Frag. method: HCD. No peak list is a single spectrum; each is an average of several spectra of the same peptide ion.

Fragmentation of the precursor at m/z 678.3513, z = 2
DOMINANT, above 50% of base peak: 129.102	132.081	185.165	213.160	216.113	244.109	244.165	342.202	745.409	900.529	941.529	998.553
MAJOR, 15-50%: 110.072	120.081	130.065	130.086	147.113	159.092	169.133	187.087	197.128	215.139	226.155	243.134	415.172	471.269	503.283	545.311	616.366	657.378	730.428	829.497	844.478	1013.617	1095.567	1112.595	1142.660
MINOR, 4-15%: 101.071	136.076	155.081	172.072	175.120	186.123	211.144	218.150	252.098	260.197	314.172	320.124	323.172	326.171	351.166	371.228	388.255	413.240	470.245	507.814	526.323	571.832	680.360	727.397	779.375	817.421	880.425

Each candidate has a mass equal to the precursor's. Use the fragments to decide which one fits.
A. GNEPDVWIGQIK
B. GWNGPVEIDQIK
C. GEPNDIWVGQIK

The answer is B.

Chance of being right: 0.99
Peak identities:
244.11 → b2
216.11 → a2
998.55 → y9
941.53 → y8
342.20 → int VEI
745.41 → y6
129.10 → y1-H2O
147.11 → y1
1112.60 → y10
616.37 → y5
503.28 → y4
471.27 → y8^2
130.09 → y1-NH3
415.17 → b4
1095.57 → y10-NH3
159.09 → imm W
215.14 → int EI-CO
243.13 → int EI
844.48 → y7
197.13 → int PV
169.13 → int PV-CO
388.26 → y3
260.20 → y2
101.07 → imm Q
172.07 → int NG
371.23 → y3-NH3
155.08 → int GP
727.40 → y6-H2O
326.17 → int PVE